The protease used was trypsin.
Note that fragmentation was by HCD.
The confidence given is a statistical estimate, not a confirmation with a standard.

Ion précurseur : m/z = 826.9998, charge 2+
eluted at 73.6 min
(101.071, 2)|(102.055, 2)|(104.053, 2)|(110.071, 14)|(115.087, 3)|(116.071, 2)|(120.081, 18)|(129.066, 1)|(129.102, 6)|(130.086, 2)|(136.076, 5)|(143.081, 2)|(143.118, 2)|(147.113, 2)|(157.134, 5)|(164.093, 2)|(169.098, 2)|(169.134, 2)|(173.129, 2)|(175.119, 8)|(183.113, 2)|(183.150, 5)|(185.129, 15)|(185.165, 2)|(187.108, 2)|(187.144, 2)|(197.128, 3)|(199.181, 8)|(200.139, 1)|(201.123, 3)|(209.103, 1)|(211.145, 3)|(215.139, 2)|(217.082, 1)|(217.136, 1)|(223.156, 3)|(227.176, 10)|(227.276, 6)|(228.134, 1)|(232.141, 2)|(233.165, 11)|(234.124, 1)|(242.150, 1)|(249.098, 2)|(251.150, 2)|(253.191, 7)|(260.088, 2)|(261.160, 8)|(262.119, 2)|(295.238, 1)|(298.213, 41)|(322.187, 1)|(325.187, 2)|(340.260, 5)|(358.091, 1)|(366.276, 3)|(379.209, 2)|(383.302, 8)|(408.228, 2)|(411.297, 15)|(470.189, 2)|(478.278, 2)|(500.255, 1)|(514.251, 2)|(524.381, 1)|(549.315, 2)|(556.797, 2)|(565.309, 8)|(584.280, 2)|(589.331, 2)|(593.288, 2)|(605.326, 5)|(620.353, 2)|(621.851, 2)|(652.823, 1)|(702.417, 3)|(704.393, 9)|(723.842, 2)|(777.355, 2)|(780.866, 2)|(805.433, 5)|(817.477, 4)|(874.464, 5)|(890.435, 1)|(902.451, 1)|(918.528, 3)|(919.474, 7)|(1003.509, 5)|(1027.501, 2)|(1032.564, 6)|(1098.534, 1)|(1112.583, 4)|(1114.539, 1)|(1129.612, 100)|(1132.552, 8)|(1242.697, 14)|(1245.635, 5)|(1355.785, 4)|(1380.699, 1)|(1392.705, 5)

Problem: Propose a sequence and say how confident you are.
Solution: IALLLPLNGQAAVFGR
ID confidence: confident, 99%

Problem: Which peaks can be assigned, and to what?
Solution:
| m/z | ion |
|---|---|
| 175.12 | y1 |
| 232.14 | y2 |
| 379.21 | y3 |
| 478.28 | y4 |
| 549.32 | y5 |
| 620.35 | y6 |
| 805.43 | y8 |
| 919.47 | y9 |
| 1032.56 | y10 |
| 1129.61 | y11 |
| 565.31 | y11^2 |
| 1242.70 | y12 |
| 621.85 | y12^2 |
| 1355.79 | y13 |
| 185.13 | b2 |
| 298.21 | b3 |
| 411.30 | b4 |
| 524.38 | b5 |
| 902.45 | y9-NH3 |
| 1112.58 | y11-NH3 |
| 556.80 | y11-NH3^2 |
| 157.13 | a2 |
| 383.30 | a4 |
| 115.09 | AA-CO internal |
| 143.08 | AA internal |
| 183.15 | LP-CO internal |
| 199.18 | LL-CO internal |
| 200.14 | LN-CO internal |
| 211.15 | LP internal |
| 227.18 | LL internal |
| 228.13 | LN internal |
| 242.15 | AAV internal |
| 325.19 | PLN internal |
| 340.26 | LLL internal |
| 101.07 | imm(Q) |
| 120.08 | imm(F) |

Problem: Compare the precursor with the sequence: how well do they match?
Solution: The calculated m/z is 826.9960, so the error is +4.6 ppm.

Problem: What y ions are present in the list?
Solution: y1, y2, y3, y4, y5, y6, y8, y9, y10, y11, y12 and y13.

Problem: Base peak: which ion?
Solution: m/z 1129.612 is assigned as y11, that is, the last 11 residues (PLNGQAAVFGR), charge 1+.

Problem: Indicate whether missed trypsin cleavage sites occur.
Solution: Zero missed sites.